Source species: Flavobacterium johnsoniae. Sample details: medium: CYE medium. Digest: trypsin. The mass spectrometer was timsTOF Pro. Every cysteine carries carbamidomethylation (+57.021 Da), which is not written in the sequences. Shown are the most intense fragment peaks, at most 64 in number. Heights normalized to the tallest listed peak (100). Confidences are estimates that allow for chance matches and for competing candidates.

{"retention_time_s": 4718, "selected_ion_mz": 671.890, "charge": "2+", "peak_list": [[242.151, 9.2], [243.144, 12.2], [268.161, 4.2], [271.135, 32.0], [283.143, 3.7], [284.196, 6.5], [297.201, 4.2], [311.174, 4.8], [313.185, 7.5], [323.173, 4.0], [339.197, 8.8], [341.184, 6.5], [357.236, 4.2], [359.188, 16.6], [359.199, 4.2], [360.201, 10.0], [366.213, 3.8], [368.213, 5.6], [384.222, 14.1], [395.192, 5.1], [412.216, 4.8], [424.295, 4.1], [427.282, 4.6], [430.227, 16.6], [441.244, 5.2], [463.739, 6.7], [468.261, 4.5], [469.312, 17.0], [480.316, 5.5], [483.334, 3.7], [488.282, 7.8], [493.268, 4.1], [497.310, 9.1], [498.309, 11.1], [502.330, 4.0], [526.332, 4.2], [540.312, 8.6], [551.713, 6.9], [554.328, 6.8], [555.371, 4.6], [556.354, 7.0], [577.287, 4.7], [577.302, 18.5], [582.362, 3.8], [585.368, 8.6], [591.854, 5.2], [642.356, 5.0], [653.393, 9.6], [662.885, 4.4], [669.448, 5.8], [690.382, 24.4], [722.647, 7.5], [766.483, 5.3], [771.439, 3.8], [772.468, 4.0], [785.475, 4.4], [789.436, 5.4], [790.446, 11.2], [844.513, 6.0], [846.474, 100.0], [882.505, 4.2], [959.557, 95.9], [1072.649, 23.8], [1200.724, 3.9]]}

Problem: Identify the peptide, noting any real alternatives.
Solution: AAGALLGVLFAPDK
Chance of being right: 99%

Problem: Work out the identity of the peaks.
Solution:
242.15 int. GAL
243.14 a4
271.14 b4
284.20 int. LLG
313.19 int. AGAL
341.18 y3-H2O
359.19 y3
366.21 b5-H2O
384.22 b5
412.22 y4-H2O
430.23 y4
469.31 a6
497.31 b6
526.33 a7
554.33 b7
577.30 y5
591.85 y12-H2O 2+
653.39 b8
662.89 prec-H2O 2+
690.38 y6
766.48 b9
771.44 y7-H2O
789.44 y7
846.47 y8
959.56 y9
1072.65 y10